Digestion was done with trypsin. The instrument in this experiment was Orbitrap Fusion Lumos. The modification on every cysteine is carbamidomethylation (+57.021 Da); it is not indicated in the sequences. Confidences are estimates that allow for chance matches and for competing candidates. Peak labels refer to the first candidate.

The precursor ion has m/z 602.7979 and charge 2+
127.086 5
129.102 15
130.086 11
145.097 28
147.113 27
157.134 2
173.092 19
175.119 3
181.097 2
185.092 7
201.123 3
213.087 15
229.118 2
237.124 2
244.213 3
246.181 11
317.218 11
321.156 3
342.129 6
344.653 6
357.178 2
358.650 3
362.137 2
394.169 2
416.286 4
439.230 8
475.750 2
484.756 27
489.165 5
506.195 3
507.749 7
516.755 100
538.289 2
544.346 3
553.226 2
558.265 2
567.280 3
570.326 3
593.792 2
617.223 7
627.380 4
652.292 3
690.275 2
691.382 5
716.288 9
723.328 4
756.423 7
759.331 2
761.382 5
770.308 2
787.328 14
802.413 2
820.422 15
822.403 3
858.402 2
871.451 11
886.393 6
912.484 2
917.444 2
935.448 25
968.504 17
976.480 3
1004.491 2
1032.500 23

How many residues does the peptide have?
11 residues in total.

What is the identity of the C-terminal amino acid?
It is lysine (K).

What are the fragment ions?
* 129.102 = y1-H2O
* 130.086 = y1-NH3
* 145.097 = a2
* 147.113 = y1
* 173.092 = b2
* 185.092 = PD-CO internal
* 213.087 = PD internal
* 246.181 = y2
* 317.218 = y3
* 342.129 = PDE internal
* 416.286 = y4
* 484.756 = y9-CH4SO 2+
* 489.165 = PDEM(ox) internal
* 507.749 = y9-H2O 2+
* 516.755 = y9 2+
* 544.346 = y5
* 567.280 = y10 2+
* 593.792 = precursor-H2O 2+
* 617.223 = PDEM(ox)Q internal
* 627.380 = y6-CH4SO
* 691.382 = y6
* 716.288 = PDEM(ox)QV internal
* 756.423 = y7-CH4SO
* 802.413 = y7-H2O
* 820.422 = y7
* 871.451 = y8-CH4SO
* 917.444 = y8-H2O
* 935.448 = y8
* 968.504 = y9-CH4SO
* 1032.500 = y9

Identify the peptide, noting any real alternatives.
ATPDEM(ox)QVAVK
Certainty: near certain

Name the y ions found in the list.
y1, y2, y3, y4, y5, y6, y7, y8, y9 and y10.

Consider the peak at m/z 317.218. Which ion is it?
Ion: y3. m/z: 317.218. Corresponds to the last 3 residues (AVK), charge 1+.

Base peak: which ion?
The peak at m/z 516.755 comes from y9 2+, that is, the last 9 residues (PDEMQVAVK), charge 2+.